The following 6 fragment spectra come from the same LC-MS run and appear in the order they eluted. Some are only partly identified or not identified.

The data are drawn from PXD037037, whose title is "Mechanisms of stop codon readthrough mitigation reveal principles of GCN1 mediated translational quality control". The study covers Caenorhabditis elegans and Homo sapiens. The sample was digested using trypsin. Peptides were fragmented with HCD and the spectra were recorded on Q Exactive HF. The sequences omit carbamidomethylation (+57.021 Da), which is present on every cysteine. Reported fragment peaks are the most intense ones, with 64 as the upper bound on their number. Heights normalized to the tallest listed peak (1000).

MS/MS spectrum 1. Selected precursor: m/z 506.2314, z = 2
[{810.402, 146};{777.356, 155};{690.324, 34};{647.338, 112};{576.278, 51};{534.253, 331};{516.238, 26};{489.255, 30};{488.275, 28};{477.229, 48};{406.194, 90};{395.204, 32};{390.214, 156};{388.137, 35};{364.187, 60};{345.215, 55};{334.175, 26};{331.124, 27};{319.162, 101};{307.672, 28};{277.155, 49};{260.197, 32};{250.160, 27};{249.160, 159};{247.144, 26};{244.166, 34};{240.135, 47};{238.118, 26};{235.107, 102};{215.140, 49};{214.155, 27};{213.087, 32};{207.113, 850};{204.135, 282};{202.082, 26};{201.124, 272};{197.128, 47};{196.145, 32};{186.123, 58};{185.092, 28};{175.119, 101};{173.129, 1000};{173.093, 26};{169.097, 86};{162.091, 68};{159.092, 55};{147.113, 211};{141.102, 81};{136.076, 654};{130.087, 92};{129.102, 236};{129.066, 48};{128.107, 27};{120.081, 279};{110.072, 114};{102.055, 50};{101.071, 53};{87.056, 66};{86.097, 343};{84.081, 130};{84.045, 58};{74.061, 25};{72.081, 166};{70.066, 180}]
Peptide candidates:
1) SFSNGEWGK - near certain
Formula: C45H62N12O15
Theoretical neutral mass: 1010.4458 Da
Measured neutral mass: 1010.448 Da
Ions assigned: 207.113 [a2]; 204.135 [y2]; 120.081 [imm. F]; 129.102 [y1-H2O]; 147.113 [y1]; 390.214 [y3]; 777.356 [y7]; 84.081 [imm. K-NH3]; 235.107 [b2]; 130.087 [y1-NH3]; 87.056 [imm. N]; 186.123 [y2-H2O]; 84.045 [imm. E-H2O]; 159.092 [imm. W]; 576.278 [y5]; 102.055 [imm. E]; 690.324 [y6]

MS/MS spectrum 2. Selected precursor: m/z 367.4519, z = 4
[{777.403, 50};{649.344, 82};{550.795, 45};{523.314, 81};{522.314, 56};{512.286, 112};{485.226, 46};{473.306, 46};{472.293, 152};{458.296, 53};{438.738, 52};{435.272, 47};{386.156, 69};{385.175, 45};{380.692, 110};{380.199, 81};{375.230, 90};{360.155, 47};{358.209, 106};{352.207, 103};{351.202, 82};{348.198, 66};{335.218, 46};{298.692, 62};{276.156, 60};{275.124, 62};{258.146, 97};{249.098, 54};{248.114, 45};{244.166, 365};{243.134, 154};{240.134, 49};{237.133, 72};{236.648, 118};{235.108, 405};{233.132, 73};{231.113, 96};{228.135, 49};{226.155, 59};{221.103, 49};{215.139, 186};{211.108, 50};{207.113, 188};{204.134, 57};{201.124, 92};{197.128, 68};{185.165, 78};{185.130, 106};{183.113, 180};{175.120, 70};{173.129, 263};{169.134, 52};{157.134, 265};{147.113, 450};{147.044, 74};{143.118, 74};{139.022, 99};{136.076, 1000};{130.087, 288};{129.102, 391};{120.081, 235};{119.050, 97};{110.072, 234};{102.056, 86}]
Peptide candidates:
1) YALELVQHHVEK at M+1 - near certain
Formula: C67H104N18O19
Theoretical neutral mass: 1464.7725 Da
Measured neutral mass: 1465.778 Da (M+1 peak)
Ions assigned: 136.076 [imm. Y]; 147.113 [y1]; 235.108 [b2]; 129.102 [y1-H2O]; 130.087 [y1-NH3]; 157.134 [int(AL-CO)]; 110.072 [imm. H]; 207.113 [a2]; 215.139 [int(LE-CO)]; 243.134 [int(LE)]; 512.286 [y4]; 380.692 [y6-NH3++]; 185.130 [int(AL)]; 258.146 [y2-H2O]; 375.230 [y3]; 102.056 [imm. E]; 649.344 [y5]; 380.199 [y6-H2O++]; 237.133 [int(HV)]; 348.198 [b3]; 275.124 [int(HH)]; 276.156 [y2]; 438.738 [y7++]; 777.403 [y6]; 228.135 [int(VQ)]; 550.795 [y9-H2O++]

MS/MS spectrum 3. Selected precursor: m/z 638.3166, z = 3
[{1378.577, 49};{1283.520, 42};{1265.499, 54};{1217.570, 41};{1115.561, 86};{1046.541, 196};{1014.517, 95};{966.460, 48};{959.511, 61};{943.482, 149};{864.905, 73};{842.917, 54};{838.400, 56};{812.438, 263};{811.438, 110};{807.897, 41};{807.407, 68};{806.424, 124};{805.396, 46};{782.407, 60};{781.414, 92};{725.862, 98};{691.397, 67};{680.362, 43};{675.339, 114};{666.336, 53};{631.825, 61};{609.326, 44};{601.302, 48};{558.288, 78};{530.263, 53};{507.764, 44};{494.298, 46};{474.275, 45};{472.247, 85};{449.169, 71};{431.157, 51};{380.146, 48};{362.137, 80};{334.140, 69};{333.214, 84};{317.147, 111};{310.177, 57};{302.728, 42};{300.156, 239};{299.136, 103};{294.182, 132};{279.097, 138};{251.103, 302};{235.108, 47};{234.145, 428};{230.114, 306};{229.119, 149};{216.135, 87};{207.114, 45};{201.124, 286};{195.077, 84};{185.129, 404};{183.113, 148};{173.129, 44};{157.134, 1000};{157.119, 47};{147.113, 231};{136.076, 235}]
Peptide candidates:
1) EVVERNEQ(deam)FTADSLFK - toss-up
2) EVVERN(deam)EQFTADSLFK - long shot
3) EVVER(cit)NEQFTADSLFK - long shot
The site of the modification is ambiguous.
Measured neutral mass: 1911.928 Da
Ions assigned, assuming the first: 201.124 [a2]; 147.113 [y1]; 229.119 [b2]; 294.182 [y2]; 781.414 [y7]; 310.177 [b3-H2O]; 838.400 [b7-H2O]; 842.917 [y14++]; 494.298 [y4]; 609.326 [y5]; 680.362 [y6]

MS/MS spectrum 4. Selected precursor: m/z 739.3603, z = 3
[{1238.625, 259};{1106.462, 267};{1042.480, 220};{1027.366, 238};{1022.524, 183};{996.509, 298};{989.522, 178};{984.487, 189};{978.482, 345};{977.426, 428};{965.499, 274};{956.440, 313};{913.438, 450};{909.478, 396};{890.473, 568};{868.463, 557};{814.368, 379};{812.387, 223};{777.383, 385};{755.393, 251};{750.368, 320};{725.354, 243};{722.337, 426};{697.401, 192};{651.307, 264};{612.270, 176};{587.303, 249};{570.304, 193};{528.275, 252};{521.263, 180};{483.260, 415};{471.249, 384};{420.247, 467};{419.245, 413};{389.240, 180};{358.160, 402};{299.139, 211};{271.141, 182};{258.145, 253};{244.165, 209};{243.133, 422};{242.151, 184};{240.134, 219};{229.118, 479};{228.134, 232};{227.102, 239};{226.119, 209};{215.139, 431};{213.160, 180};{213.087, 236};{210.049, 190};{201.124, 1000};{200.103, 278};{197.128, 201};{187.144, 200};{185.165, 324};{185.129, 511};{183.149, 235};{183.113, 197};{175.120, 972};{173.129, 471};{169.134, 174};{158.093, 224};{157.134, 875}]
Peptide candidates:
1) ALIERNPDSLEYYDM(ox)LEK at M+1 - near certain
Formula: C97H151N23O34S
Theoretical neutral mass: 2214.0515 Da
Measured neutral mass: 2215.059 Da (M+1 peak)
Ions assigned: 157.134 [a2]; 185.129 [b2]; 977.426 [y7]; 909.478 [b8]; 814.368 [y6]; 978.482 [b9-H2O]; 750.368 [y6-CH4SO]; 996.509 [b9]; 1106.462 [y8]; 651.307 [y5]; 1238.625 [b11]; 258.145 [y2-H2O]; 587.303 [y5-CH4SO]; 697.401 [b6]; 389.240 [y3]

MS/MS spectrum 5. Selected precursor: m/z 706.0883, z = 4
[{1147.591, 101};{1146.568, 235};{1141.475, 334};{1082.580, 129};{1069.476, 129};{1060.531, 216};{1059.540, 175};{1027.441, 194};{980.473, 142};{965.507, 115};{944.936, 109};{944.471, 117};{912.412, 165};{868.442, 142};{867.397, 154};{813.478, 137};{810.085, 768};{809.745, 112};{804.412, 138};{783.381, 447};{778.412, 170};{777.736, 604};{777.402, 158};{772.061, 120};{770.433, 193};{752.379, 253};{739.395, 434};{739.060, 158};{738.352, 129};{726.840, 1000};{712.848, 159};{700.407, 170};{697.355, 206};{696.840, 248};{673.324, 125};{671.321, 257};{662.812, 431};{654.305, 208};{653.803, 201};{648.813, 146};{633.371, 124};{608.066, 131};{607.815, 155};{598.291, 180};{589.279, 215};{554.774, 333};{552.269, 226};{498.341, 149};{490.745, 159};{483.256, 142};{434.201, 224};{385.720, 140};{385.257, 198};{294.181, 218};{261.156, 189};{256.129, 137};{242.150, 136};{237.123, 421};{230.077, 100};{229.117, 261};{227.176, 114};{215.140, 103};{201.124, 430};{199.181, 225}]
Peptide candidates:
1) IDRESHELQSEQLLNDCSIEEFK at M+2 - near certain
Formula: C118H187N33O45S
Theoretical neutral mass: 2818.3080 Da
Measured neutral mass: 2820.324 Da (M+2 peak)
Ions assigned: 726.840 [b12++]; 783.381 [b13++]; 662.812 [b11++]; 201.124 [a2]; 1141.475 [y9]; 554.774 [b9++]; 229.117 [b2]; 752.379 [y6]; 552.269 [y4]; 199.181 [int(LL-CO)]; 434.201 [b7++]; 294.181 [y2]; 589.279 [b10-H2O++]; 654.305 [b11-NH3++]; 653.803 [b11-H2O++]; 1027.441 [y8]; 598.291 [b10++]; 912.412 [y7]; 490.745 [b8++]; 867.397 [b7]; 980.473 [b8]; 242.150 [int(LQ)]; 1069.476 [b18-NH3++]; 738.352 [b6]; 227.176 [int(LL)]; 230.077 [int(ND)]

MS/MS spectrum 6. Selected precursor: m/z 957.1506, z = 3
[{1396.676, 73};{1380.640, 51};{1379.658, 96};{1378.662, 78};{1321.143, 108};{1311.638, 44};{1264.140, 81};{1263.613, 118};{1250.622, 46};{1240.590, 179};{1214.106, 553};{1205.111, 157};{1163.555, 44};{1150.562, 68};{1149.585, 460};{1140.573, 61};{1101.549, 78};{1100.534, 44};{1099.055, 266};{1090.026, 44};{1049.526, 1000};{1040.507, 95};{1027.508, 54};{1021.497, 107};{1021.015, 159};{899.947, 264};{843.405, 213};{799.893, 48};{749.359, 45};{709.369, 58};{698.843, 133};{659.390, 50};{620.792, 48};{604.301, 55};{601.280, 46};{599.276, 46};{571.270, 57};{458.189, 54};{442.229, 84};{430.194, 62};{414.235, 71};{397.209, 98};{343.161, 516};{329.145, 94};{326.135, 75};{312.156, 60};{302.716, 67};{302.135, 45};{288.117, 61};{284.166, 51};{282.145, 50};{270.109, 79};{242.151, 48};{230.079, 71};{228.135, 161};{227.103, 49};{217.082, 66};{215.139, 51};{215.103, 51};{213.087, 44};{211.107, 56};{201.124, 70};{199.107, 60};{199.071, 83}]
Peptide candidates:
1) LNDVETVGEIISTTPSTSSVESSGFRR at M+1 - near certain
Formula: C120H198N34O47
Theoretical neutral mass: 2867.4149 Da
Measured neutral mass: 2868.430 Da (M+1 peak)
Ions assigned: 1049.526 [y20++]; 1214.106 [y23++]; 343.161 [b3]; 1149.585 [y22++]; 1099.055 [y21++]; 899.947 [y17++]; 843.405 [y16++]; 228.135 [b2]; 1021.015 [y19++]; 1205.111 [y23-H2O++]; 698.843 [y13++]; 1263.613 [y24++]; 1321.143 [y25++]; 1379.658 [y13-NH3]; 1040.507 [y20-H2O++]; 329.145 [int(NDV)]; 442.229 [b4]; 199.071 [int(ES-H2O)]; 1378.662 [y13-H2O]; 326.135 [b3-NH3]; 1396.676 [y13]; 230.079 [int(ND)]; 414.235 [a4]; 201.124 [int(TV)]; 217.082 [int(ES)]; 1140.573 [y22-H2O++]; 199.107 [int(TP)]; 709.369 [y6]; 571.270 [b5]; 211.107 [b2-NH3]; 458.189 [int(NDVE)]; 215.103 [int(DV)]; 799.893 [y15++]; 749.359 [y14++]